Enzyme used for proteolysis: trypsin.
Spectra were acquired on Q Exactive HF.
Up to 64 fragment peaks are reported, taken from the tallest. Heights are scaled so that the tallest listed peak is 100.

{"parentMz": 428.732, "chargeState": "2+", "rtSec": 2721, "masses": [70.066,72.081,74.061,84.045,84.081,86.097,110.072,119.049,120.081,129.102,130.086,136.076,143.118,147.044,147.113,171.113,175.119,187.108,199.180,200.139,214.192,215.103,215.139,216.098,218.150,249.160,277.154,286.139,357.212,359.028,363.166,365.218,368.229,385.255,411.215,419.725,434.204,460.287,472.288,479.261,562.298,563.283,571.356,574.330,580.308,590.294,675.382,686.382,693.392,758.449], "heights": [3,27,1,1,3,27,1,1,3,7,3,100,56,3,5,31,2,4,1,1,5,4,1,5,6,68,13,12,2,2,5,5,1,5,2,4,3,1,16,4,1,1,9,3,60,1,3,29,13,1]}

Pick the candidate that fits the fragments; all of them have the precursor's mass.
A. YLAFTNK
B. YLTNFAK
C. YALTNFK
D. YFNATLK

B: YLTNFAK.

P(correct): 0.99
Ions assigned:
- imm Y, 136.08
- a2, 249.16
- y5, 580.31
- imm L/I, 86.10
- b2, 277.15
- y6, 693.39
- y1-H2O, 129.10
- y2, 218.15
- y1, 147.11
- internal-TN, 216.10
- internal-TNF, 363.17
- y3, 365.22
- y4, 479.26
- precursor-H2O++, 419.73
- imm K-NH3, 84.08
- imm F, 120.08
- y6-H2O, 675.38
- y1-NH3, 130.09
- internal-TNFA, 434.20
- imm T, 74.06
- y5-NH3, 563.28
- internal-LT, 215.14
- y5-H2O, 562.30
- y2-H2O, 200.14